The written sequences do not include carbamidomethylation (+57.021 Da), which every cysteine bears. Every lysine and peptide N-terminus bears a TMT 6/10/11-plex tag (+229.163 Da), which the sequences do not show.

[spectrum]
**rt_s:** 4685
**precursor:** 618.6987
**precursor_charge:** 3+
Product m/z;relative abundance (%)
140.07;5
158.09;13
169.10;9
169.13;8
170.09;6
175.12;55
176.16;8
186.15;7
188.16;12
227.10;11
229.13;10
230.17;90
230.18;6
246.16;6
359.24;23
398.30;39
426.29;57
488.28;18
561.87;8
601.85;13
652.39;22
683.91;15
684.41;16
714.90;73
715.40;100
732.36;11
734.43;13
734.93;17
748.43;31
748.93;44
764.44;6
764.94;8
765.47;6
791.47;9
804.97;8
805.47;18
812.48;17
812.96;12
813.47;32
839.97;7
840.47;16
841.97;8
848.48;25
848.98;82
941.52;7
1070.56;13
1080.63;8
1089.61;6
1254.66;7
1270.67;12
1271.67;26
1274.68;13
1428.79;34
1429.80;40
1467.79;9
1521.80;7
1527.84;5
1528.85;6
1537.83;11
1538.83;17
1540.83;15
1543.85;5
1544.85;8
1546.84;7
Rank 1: PVPEIKDEELAR - very high
Mods: only the fixed ones; Precursor error: +4.2 ppm; Explained intensity: 62%; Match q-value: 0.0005; Order not shown by the fragments: P3-E4, D7-E8
Peaks accounted for: 158.09 (y1-NH3) | 175.12 (y1) | 229.13 (y2-NH3) | 230.17 (whole tag) | 246.16 (y2) | 359.24 (y3) | 398.30 (a2) | 426.29 (b2) | 488.28 (y4) | 561.87 (b6 2+) | 601.85 (y8 2+) | 652.39 (b4) | 683.91 (b8 2+) | 684.41 (b8 2+ M+1) | 714.90 (y10 2+) | 715.40 (y10 2+ M+1) | 732.36 (y6) | 748.43 (b9 2+) | 748.93 (b9 2+ M+1) | 764.44 (y11 2+) | 764.94 (y11 2+ M+1) | 765.47 (b5) | 804.97 (b10 2+) | 812.48 (internal PEIKD) | 941.52 (internal PEIKDE) | 1089.61 (y7) | 1428.79 (y10) | 1429.80 (y10 M+1)

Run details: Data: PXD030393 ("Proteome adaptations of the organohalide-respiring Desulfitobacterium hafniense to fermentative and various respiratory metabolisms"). The sample material stems from Desulfitobacterium hafniense DCB-2. Protease for the digest: trypsin. Fragmentation by HCD; spectra measured on Orbitrap Fusion Lumos.